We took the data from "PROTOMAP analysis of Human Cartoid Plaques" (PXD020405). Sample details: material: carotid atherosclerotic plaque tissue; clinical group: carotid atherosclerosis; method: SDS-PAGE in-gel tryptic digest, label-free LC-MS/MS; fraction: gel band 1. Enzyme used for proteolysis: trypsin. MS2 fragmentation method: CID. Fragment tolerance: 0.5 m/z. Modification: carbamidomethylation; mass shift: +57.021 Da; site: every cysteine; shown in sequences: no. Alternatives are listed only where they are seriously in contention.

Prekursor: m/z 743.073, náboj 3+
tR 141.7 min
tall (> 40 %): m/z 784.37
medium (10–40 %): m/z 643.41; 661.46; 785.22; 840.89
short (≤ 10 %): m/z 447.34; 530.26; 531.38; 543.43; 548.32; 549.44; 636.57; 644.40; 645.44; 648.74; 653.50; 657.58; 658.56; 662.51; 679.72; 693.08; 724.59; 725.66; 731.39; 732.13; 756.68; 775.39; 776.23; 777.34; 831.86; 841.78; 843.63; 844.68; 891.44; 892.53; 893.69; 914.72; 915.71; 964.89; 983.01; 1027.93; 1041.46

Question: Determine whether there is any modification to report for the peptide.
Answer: Yes; cyclisation to pyroglutamate on the N-terminus.

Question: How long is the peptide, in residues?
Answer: The peptide is 21 residues long.

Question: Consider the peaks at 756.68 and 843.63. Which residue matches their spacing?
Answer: Subtraction gives 86.95, which matches the residue mass of serine (S) (87.03).

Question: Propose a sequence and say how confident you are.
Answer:
* [Gln->pyro-Glu]-QSTFTLPLSNQLASVNPSLVK, almost certain, 99%

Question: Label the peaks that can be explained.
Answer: 530.26 b(5)-H2O+ | 531.38 b(5)-H2O+ M+1 | 543.43 y(5)+ | 548.32 b(5)+ | 549.44 b(5)+ M+1 | 643.41 b(6)-H2O+ | 657.58 y(6)+ or b(12)++ | 661.46 b(6)+ | 662.51 b(6)+ M+1 | 756.68 y(7)+ | 784.37 y(15)++ | 840.89 y(16)++ | 843.63 y(8)+ | 844.68 y(8)+ M+1 | 914.72 y(9)+ | 915.71 y(9)+ M+1

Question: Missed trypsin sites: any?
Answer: None.

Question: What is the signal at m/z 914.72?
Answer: The peak at m/z 914.72 is assigned to y(9)+, which represents the last 9 residues (ASVNPSLVK), charge 1+.